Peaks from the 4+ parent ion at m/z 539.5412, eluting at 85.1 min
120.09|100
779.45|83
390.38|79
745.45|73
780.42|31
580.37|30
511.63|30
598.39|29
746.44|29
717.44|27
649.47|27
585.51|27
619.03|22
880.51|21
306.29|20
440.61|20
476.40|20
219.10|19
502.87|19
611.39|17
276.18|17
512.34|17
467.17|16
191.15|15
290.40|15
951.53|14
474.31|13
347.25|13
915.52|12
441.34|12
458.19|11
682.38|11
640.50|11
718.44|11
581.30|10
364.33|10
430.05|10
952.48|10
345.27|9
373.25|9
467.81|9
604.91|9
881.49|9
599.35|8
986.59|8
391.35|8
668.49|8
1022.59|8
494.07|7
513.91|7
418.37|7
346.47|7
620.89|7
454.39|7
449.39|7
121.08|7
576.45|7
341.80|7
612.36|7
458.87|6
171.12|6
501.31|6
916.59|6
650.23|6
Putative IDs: {"RTPVGSFLGAFAATPAHELGR": "99%"}
Share of listed intensity explained: 71%; Neutral mass: 2154.136 Da; Order taken from the database: R1-V4, G5-S6, L19-R21
Fragment assignments:
120.09|100 = imm. F
779.45|83 = y7
390.38|79 = y7^2+
745.45|73 = b7
780.42|31 = y7 13C
580.37|30 = b6-H2O
511.63|30 = unassigned
598.39|29 = b6
746.44|29 = b7 13C
717.44|27 = a7
649.47|27 = y13^2+
585.51|27 = y11^2+
619.03|22 = unassigned
880.51|21 = y8
306.29|20 = y5^2+
440.61|20 = unassigned
476.40|20 = y9^2+
219.10|19 = unassigned
502.87|19 = y10-H2O^2+
611.39|17 = y5
276.18|17 = unassigned
512.34|17 = unassigned
467.17|16 = unassigned
191.15|15 = unassigned
290.40|15 = unassigned
951.53|14 = y9
474.31|13 = y4
347.25|13 = unassigned
915.52|12 = b9
441.34|12 = unassigned
458.19|11 = unassigned
682.38|11 = y6
640.50|11 = y13-H2O^2+
718.44|11 = unassigned
581.30|10 = b6-H2O 13C
364.33|10 = unassigned
430.05|10 = b8^2+
952.48|10 = y9 13C
345.27|9 = y3
373.25|9 = b7^2+
467.81|9 = unassigned
604.91|9 = unassigned
881.49|9 = y8 13C
599.35|8 = b6 13C
986.59|8 = b10
391.35|8 = unassigned
668.49|8 = unassigned
1022.59|8 = y10
494.07|7 = b10^2+
513.91|7 = unassigned
418.37|7 = unassigned
346.47|7 = unassigned
620.89|7 = y12^2+
454.39|7 = b4
449.39|7 = unassigned
121.08|7 = unassigned
576.45|7 = y11-H2O^2+
341.80|7 = unassigned
612.36|7 = y5 13C
458.87|6 = unassigned
171.12|6 = unassigned
501.31|6 = unassigned
916.59|6 = b9 13C
650.23|6 = unassigned

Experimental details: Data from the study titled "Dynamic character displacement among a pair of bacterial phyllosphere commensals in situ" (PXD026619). Organisms in this study: Rhizobium sp. Leaf68 and Sphingomonas sp. Leaf257. enzyme=trypsin. Spectra were acquired by HCD fragmentation; the instrument was Orbitrap Fusion. Expect fragment mass errors of up to 0.5 m/z.